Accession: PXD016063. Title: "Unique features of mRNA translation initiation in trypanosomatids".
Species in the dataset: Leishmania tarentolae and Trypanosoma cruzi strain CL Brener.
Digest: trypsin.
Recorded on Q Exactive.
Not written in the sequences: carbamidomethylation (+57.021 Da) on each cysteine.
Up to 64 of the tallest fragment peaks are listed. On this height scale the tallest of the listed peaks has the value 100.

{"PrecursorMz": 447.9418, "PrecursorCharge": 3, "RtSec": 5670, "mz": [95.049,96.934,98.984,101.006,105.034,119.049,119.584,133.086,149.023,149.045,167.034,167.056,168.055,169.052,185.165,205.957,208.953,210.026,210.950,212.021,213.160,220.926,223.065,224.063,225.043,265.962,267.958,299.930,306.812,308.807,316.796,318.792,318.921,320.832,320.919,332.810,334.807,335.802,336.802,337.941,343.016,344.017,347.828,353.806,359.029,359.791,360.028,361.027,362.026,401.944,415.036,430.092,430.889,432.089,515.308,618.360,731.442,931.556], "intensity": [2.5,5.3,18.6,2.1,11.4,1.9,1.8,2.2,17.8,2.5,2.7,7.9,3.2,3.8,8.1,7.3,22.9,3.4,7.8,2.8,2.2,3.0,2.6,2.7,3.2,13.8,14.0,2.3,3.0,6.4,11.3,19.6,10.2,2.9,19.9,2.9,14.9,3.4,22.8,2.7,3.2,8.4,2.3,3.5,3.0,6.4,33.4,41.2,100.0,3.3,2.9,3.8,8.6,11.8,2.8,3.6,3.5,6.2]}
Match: VITPSIISDRLK
Assignment confidence: strong
Next best: none in contention
Modified residues: none
Elemental formula: C60H108N16O18
Mass error: +0.6 ppm
Cleavages seen: 4 of 11
Protein match: 40S ribosomal protein S25 (Tc00.1047053504105.94, Q4DTX6)
Position in protein: 65-76
Protein's organism: Trypanosoma cruzi
Measured neutral mass: 1340.804 Da
Annotated peaks:
y5: 618.360
y6: 731.442
y8: 931.556
b2: 213.160
a2: 185.165